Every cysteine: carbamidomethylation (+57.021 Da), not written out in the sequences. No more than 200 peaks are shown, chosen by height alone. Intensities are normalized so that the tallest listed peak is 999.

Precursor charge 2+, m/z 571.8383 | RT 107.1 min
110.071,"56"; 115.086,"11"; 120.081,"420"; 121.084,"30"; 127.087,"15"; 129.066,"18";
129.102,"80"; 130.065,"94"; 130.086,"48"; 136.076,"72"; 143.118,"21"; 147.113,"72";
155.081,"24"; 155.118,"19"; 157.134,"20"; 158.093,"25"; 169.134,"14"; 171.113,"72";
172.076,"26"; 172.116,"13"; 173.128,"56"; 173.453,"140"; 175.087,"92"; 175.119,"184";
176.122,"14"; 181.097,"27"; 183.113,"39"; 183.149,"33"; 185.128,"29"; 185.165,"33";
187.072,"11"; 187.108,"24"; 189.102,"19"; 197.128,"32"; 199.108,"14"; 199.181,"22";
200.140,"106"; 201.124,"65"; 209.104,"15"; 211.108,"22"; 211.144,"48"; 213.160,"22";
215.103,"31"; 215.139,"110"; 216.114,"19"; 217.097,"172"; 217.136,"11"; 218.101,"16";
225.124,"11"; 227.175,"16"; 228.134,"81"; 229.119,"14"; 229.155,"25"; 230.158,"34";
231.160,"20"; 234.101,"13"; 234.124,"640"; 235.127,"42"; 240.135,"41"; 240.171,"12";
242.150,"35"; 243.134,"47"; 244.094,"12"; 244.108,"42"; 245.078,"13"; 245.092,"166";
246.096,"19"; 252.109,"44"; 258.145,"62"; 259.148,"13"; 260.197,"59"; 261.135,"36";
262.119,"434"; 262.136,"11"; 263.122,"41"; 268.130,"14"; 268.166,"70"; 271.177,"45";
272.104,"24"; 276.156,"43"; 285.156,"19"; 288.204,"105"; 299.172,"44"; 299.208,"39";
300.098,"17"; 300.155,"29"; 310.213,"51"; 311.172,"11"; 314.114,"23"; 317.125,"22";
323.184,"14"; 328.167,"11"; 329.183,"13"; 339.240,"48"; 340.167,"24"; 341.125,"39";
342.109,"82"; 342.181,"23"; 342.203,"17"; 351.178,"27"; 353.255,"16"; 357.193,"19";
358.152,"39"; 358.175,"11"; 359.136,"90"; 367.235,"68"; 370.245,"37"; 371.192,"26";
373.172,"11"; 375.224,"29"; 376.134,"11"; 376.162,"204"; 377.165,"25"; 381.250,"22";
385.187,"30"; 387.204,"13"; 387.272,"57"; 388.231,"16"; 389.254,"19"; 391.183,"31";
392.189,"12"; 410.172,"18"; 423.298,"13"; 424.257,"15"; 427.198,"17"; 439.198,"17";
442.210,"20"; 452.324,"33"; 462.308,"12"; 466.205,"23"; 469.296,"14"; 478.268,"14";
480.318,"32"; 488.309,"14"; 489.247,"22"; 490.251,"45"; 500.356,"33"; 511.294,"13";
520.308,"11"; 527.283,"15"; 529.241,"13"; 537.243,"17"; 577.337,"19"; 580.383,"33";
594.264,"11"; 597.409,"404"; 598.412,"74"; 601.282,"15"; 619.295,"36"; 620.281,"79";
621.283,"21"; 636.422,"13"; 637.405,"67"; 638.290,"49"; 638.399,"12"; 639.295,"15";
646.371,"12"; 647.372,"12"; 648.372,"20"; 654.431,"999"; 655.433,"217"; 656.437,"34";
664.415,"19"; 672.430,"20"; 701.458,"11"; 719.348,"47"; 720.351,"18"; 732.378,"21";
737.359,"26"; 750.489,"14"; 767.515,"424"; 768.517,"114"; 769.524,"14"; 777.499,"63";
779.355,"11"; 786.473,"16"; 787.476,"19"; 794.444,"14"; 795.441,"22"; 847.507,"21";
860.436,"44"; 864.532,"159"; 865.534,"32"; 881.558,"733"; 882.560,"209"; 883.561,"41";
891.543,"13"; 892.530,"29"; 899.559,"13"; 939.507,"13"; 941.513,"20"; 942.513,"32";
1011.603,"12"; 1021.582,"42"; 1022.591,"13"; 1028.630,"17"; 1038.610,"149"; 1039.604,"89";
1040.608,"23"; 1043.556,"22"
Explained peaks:
175.119: y1+ +R
288.204: y2+ +I
387.272: y3+ +V
500.356: y4+ +L
597.409: y5+ +P
299.208: y5++
654.431: y6+ +G
767.515: y7+ +L
881.558: y8+ +N
1028.630: y9+ +F
262.119: b2+ +NF
376.162: b3+ +N
489.247: b4+ +L
158.093: y1-NH3+
271.177: y2-NH3+
370.245: y3-NH3+
580.383: y5-NH3+
637.405: y6-NH3+
750.489: y7-NH3+
864.532: y8-NH3+
1011.603: y9-NH3+
244.108: b2-H2O+
245.092: b2-NH3+
358.152: b3-H2O+
359.136: b3-NH3+
529.241: b5-NH3+
234.124: a2+
127.087: int GP-CO
143.118: int LG-CO
155.081: int GP
171.113: int LG
183.149: int PL-CO
185.165: int LV-CO
200.140: int NL-CO
211.144: int PL
213.160: int LV
228.134: int NL
268.166: int LGP
285.156: int NLG
310.213: int PLV
367.235: int GPLV
381.250: int LGPL
423.298: int PLVI
120.081: imm F
121.084: imm F isotope
172.116: int LG isotope
176.122: y1+ isotope
235.127: a2+ isotope
246.096: b2-NH3+ isotope
263.122: b2+ isotope
377.165: b3+ isotope
598.412: y5+ isotope
655.433: y6+ isotope
656.437: y6+ 2nd isotope
768.517: y7+ isotope
769.524: y7+ 2nd isotope
865.534: y8-NH3+ isotope
882.560: y8+ isotope
883.561: y8+ 2nd isotope
ID: NFNLGPLVIR
Confidence: near certain
Alternatives: none
Mods: none
Elemental formula: C53H87N15O13
Calculated mass: 1141.6608 Da
Mass error: +1.1 ppm
Share of listed intensity explained: 62%
Cleavages seen: 9 of 9
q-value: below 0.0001
Protein's organism: Fusobacterium nucleatum

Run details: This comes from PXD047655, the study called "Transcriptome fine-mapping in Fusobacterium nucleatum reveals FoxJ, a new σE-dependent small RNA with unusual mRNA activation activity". Biological source: Fusobacterium nucleatum subsp. nucleatum ATCC 23726. Conditions of this sample: strain: ATCC 23726; material: cells; genome: NZ_CP028109.1. Cleaved with trypsin. MS instrument: Orbitrap Fusion | fragmentation: HCD.